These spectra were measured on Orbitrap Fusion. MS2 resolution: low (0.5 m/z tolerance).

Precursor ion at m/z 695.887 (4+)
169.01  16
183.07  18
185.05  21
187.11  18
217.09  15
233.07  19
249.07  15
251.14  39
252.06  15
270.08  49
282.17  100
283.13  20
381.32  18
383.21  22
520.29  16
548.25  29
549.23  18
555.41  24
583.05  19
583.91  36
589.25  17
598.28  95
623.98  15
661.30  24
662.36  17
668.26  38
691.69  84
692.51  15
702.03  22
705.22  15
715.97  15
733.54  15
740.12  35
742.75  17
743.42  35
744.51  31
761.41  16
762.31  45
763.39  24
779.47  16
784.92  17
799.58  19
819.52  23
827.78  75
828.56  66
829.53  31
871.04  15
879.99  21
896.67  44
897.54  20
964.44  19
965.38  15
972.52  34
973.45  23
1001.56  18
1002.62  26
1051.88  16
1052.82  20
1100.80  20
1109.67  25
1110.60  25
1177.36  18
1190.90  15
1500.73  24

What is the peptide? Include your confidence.
QGELHLTPLHGILQLR[+10.0083]PSFSYLDK[+8.0142], 0.99

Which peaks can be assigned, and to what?
169.01: b2-17, 270.08: y2, 383.21: y3, 548.25: b5-17, 598.28: y15^3+, 661.30: b6-17, 668.26: y17^3+, 691.69: parent-18^4+, 702.03: y18^3+, 705.22: b13^2+, 742.75: y12^2+, 761.41: b7-18, 762.31: b7-17 or y6-18, 779.47: b7, 799.58: y13^2+, 827.78: y14^2+, 896.67: y15^2+, 964.44: y8, 972.52: b9-17, 973.45: b9-17 isotope, 1001.56: y17^2+ or b18^2+, 1177.36: y20^2+, 1190.90: b21-18^2+

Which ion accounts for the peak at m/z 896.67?
The peak at m/z 896.67 is assigned to y15^2+, which represents the last 15 residues (HGILQLRPSFSYLDK), charge 2+.

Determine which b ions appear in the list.
b7 and b13.

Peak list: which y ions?
y2, y3, y8, y12, y13, y14, y15, y17, y18 and y20.

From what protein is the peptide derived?
DNA-directed RNA polymerase III subunit RPC5 (POLR3E, Q9NVU0), residues 121 to 144.